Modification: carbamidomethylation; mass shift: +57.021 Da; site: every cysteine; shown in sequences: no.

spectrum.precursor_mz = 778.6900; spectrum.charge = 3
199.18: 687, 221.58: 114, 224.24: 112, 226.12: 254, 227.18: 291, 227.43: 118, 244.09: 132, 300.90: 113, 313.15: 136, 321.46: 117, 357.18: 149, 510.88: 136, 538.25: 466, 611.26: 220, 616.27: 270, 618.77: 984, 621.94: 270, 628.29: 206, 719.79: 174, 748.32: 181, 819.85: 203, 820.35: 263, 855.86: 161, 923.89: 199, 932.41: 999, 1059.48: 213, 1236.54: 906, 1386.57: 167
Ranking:
#1 ILEN(+0.98)PQSLSDPNNYHEFCR (70%)
#2 ILENPQSLSDPNNYHEFCR isolated at M+1 (20%)
The extra dalton could be deamidation or an isotope peak.
From protein: Exportin-7 (XPO7, Q9UIA9) | Position in protein: 314-332 | Measured neutral mass: 2333.048 Da
Matched peaks, taking the likeliest candidate: 199.18 a2, 226.12 int PQ, 227.18 b2, 313.15 int PQS, 611.26 y4, 618.77 y9²⁺, 628.29 int PQSLSD, 719.79 y11²⁺, 748.32 y5, 819.85 y13²⁺, 820.35 y13²⁺ iso1, 923.89 y15-NH3²⁺, 932.41 y15²⁺, 1236.54 y9

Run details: The specimen is from Homo sapiens. The study asks which proteins released by acute myeloid leukemia blasts, as soluble secretome or in extracellular vesicles such as exosomes, might mediate apoptosis resistance in the bone marrow microenvironment. This part holds Q Exactive runs of AML exosome preparations. Sample details: material: exosomes (extracellular vesicles) from AML blasts; clinical group: acute myeloid leukemia; method: LC-MS/MS, Q Exactive. The proteins underwent trypsin digestion. Fragmentation: HCD.